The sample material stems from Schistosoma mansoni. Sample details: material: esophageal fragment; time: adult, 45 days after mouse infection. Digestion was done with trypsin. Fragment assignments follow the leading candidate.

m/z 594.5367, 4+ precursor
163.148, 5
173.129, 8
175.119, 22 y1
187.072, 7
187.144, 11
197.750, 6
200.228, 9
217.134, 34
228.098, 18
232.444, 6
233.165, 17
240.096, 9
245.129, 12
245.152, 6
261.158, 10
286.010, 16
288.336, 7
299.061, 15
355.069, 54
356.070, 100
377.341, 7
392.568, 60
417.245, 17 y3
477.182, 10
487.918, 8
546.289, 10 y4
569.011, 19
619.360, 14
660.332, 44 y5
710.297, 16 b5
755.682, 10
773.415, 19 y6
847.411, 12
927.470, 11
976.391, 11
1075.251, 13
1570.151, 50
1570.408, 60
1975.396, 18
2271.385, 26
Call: WHRDDPFVSMSPFLNELER - high, 90%
Mods: none
Precursor mass error: +0.5 ppm
Matched intensity: 16%
Bonds covered: 6 of 18
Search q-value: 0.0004
Neutral mass: 2374.118 Da